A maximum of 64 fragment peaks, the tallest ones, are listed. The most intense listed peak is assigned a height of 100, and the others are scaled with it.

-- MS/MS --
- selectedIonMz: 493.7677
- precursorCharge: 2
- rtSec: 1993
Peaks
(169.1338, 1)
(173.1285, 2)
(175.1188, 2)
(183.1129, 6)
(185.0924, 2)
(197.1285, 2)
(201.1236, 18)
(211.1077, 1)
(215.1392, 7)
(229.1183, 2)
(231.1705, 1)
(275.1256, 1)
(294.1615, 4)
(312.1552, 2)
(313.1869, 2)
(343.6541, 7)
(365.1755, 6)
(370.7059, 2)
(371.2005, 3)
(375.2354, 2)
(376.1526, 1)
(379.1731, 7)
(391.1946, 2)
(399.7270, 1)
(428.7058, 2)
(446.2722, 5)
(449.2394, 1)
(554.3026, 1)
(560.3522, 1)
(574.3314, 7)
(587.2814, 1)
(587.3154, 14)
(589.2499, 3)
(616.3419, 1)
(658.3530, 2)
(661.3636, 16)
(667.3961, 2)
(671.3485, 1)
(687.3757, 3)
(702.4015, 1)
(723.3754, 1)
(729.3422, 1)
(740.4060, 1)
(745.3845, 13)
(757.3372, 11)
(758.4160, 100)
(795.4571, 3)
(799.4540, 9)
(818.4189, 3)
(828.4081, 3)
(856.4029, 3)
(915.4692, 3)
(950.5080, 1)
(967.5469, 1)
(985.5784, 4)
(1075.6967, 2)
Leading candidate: EVPSQASLR
How sure: 99%
Formula: C41H71N13O15 | Calculated monoisotopic mass: 985.5193 Da | Bonds covered: 6 of 8 | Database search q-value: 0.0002 | Source protein: Zinc finger protein 18 (ZNF18, P17022) | Location: 318-326 | Organism: Homo sapiens | Precursor neutral mass: 985.521 Da | Residues whose order the peaks leave open: E1-V2, S7-L8
Peak annotations: 169.1338 = int(VP-CO), 175.1188 = y1, 185.0924 = int(PS), 197.1285 = int(VP), 201.1236 = a2, 211.1077 = b2-H2O, 229.1183 = b2, 370.7059 = y7-H2O^2, 371.2005 = y7-NH3^2, 375.2354 = y3, 446.2722 = y4, 574.3314 = y5, 661.3636 = y6, 740.4060 = y7-H2O, 758.4160 = y7

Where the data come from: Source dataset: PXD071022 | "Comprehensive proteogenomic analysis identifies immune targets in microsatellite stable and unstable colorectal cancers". Sample origin: Homo sapiens. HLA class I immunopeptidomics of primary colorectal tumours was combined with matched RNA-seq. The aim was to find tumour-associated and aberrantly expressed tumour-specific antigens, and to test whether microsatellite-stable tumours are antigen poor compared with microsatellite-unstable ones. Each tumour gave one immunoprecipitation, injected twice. The sample: material: primary tumor tissue (colon); clinical group: colorectal adenocarcinoma; extract: HLA class I peptides (W6/32 immunoprecipitation). Keep in mind that nobody digested this sample with a protease before measuring it. The instrument in this experiment was Orbitrap Ascend.